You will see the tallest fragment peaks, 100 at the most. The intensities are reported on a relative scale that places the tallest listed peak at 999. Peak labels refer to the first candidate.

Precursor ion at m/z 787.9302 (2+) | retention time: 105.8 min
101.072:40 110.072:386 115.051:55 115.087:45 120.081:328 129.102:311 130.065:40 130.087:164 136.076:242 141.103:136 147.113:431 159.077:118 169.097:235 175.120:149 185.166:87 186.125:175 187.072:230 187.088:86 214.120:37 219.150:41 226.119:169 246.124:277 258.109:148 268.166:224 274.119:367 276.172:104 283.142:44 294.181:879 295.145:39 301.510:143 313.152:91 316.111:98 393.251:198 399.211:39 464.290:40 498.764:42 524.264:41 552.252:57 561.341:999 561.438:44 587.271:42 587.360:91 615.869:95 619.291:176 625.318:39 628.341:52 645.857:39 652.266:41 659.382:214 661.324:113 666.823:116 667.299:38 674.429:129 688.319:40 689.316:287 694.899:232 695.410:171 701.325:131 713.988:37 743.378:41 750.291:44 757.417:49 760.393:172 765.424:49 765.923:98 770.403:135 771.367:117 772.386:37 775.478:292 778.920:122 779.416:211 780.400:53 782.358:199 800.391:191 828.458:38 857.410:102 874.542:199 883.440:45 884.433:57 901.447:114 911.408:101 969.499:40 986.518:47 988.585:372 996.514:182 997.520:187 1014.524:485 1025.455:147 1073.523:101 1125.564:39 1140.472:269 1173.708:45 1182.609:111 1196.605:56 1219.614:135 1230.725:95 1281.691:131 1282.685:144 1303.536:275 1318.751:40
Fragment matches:
147.113  y1
294.181  y2
393.251  y3
464.290  y4
561.341  y5
674.429  y6
775.478  y7
874.542  y8
988.585  y9
1173.708  y10
587.360  y10 2+
1230.725  y11
615.869  y11 2+
659.382  y12 2+
694.899  y13 2+
187.072  b2
258.109  b3
587.271  b6
701.325  b7
800.391  b8
901.447  b9
1014.524  b10
1182.609  b12
1281.691  b13
129.102  y1-H2O
130.087  y1-NH3
276.172  y2-H2O
883.440  b9-H2O
996.514  b10-H2O
498.764  b10-H2O 2+
159.077  a2
778.920  precursor-H2O 2+
779.416  precursor-NH3 2+
141.103  internal PA-CO
169.097  internal PA
186.125  internal NV-CO
214.120  internal NV
268.166  internal PAV
120.081  Imm-F
997.520  b10-H2O isotope
1282.685  b13 isotope
Peptide matches:
1. GEASGK[Carbamidomethyl]NVTLPAVFK - 0.90
Mass error: -0.4 ppm | Bond coverage: 13 of 14 | Measured neutral mass: 1573.846 Da | Order taken from the database: G1-E2

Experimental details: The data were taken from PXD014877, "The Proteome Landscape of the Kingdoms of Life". Conditions of this sample: organism: Gallus gallus; fraction: high-pH fraction 7. Protease for the digest: trypsin. Precursors were fragmented using HCD; instrument: Q Exactive.